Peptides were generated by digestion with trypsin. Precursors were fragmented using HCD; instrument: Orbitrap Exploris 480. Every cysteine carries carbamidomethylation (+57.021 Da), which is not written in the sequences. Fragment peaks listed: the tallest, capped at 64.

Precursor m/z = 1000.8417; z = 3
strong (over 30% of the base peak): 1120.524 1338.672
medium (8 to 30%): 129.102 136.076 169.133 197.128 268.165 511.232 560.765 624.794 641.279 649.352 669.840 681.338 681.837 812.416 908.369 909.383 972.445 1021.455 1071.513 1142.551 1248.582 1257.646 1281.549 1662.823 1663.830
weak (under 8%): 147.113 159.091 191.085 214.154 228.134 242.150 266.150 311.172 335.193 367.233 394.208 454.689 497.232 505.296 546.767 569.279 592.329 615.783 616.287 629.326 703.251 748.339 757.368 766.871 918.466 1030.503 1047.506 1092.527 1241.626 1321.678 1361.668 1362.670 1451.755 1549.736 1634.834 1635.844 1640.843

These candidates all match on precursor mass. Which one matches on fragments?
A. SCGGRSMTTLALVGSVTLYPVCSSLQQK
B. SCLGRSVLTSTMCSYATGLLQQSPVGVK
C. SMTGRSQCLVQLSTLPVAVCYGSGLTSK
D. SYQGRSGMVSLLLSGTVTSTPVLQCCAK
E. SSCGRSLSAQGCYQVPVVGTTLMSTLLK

It's C: SMTGRSQCLVQLSTLPVAVCYGSGLTSK. b and y ions that find a matching peak: 1 for A, 1 for B, 26 for C, 1 for D and 2 for E.

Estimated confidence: confident
Peaks accounted for:
ion	m/z
y1-18	129.102
imm Y	136.076
y1	147.113
int(PV-28)	169.133
a2	191.085
int(PV)	197.128
int(QL-28)	214.154
int(VQ)	228.134
int(QL)	242.150
int(PVA)	268.165
y3	335.193
int(PVAV)	367.233
b8^2	454.689
y5	505.296
b9^2	511.232
b10^2	560.765
y6	592.329
b11-17^2	616.287
b11^2	624.794
y7	649.352
y13^2	669.840
b12^2	681.338
b12^2 iso1	681.837
b7	748.339
b14-17^2	766.871
y8	812.416
b8	908.369
y9	972.445
b9	1021.455
y10	1071.513
a10	1092.527
b10	1120.524
y11	1142.551
y12	1241.626
b11	1248.582
y13	1338.672
b12	1361.668
b12 iso1	1362.670
y14	1451.755
b14	1549.736
a15	1634.834
a15 iso1	1635.844
b15	1662.823
b15 iso1	1663.830